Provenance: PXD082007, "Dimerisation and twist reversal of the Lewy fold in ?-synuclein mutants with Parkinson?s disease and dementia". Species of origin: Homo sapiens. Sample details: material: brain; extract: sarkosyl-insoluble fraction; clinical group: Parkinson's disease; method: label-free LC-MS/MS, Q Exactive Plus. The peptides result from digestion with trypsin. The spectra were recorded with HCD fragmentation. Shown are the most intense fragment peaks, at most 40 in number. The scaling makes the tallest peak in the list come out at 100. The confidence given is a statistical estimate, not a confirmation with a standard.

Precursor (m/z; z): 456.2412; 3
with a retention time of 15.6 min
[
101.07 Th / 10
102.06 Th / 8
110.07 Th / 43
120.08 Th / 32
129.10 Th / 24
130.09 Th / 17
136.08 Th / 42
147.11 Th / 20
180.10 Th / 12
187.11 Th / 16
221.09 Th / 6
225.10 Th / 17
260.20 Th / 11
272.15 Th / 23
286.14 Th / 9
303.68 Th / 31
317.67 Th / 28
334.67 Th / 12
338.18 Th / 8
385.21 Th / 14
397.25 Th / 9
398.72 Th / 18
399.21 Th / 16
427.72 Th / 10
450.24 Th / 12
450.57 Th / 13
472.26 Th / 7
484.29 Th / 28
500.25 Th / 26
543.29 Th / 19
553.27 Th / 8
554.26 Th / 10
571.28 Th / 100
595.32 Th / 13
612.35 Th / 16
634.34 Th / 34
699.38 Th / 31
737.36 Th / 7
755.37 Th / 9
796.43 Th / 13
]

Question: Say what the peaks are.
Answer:
147.11  y1 +K
260.20  y2 +L
397.25  y3 +H
484.29  y4 +S
612.35  y5 +Q
699.38  y6 +S
796.43  y7 +P
398.72  y7^2
500.25  b4
571.28  b5 +A
286.14  b5^2
334.67  b6^2 +P
755.37  b7 +S
554.26  b10^2 +QSH
129.10  y1-H2O
130.09  y1-NH3
595.32  y5-NH3
553.27  b5-H2O
737.36  b7-H2O
187.11  a2
543.29  a5
450.24  precursor-H2O^3
225.10  int. SH
338.18  int. SHL
101.07  imm(Q)
102.06  imm(E)
110.07  imm(H)
450.57  precursor-H2O^3 iso1

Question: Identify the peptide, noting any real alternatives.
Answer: DVREAPSQSHLK - 99%